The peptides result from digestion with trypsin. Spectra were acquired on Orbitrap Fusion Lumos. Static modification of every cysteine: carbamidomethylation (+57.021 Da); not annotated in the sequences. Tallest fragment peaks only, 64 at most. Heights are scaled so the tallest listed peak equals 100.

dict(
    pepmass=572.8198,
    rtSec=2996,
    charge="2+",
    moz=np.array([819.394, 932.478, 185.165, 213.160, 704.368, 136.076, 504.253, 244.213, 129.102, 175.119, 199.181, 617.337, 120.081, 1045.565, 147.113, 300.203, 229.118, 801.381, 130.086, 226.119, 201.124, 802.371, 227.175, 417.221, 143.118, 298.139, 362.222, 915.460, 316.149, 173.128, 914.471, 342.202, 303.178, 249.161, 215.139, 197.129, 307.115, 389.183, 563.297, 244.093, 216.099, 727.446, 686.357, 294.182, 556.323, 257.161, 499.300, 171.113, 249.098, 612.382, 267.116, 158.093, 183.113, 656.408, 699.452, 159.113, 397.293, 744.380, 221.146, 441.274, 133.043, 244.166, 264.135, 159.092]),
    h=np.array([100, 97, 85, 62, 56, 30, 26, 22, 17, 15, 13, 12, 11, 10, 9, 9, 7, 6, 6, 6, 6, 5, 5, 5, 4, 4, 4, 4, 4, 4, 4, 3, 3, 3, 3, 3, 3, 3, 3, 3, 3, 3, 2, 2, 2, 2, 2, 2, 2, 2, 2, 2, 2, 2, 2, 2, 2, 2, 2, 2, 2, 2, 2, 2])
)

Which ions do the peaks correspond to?
175.119 (y1) | 303.178 (y2) | 417.221 (y3) | 504.253 (y4) | 617.337 (y5) | 704.368 (y6) | 819.394 (y7) | 932.478 (y8) | 1045.565 (y9) | 213.160 (b2) | 441.274 (b4) | 158.093 (y1-NH3) | 686.357 (y6-H2O) | 801.381 (y7-H2O) | 802.371 (y7-NH3) | 914.471 (y8-H2O) | 915.460 (y8-NH3) | 185.165 (a2) | 173.128 (internal SL-CO) | 183.113 (internal SL-H2O) | 199.181 (internal LI-CO) | 201.124 (internal SL) | 227.175 (internal LI) | 229.118 (internal ID) | 298.139 (internal IDS-H2O) | 316.149 (internal IDS) | 342.202 (internal LID)

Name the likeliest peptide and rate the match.
VLIDSLSNQR (very high)

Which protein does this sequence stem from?
RhoGAP domain containing protein (EHI_182930, C4LV70), residues 111 to 120.

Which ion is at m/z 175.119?
That peak, m/z 175.119, is y1: the last residue (R), charge 1+.